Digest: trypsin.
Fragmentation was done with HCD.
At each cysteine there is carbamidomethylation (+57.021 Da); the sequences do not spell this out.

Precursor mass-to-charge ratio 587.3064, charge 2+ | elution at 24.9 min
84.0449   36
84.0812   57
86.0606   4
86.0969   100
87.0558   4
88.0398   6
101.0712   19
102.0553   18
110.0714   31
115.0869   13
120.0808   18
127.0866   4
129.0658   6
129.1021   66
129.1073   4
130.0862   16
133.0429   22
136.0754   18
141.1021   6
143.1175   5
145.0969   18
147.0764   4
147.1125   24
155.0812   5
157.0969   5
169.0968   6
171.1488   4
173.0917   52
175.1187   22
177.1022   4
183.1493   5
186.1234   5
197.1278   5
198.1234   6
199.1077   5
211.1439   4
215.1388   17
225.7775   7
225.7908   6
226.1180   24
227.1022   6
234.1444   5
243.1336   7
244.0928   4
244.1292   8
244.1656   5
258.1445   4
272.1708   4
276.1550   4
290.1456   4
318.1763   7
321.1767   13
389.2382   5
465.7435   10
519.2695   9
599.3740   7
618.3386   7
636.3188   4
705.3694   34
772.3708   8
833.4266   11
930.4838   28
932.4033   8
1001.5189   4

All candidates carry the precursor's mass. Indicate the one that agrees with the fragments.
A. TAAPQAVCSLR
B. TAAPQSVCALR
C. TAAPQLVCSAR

Choose B, TAAPQSVCALR. b and y ions with a match: 8 for A, 10 for B and 8 for C.

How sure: 99%
Ion assignments: 84.0449 = immonium Q-NH3, 86.0969 = immonium L/I, 101.0712 = immonium Q, 133.0429 = immonium C(cam), 145.0969 = a2, 155.0812 = b2-H2O, 173.0917 = b2, 175.1187 = y1, 226.1180 = b3-H2O, 244.1292 = b3, 465.7435 = y8++, 519.2695 = y4, 618.3386 = y5, 705.3694 = y6, 833.4266 = y7, 930.4838 = y8, 1001.5189 = y9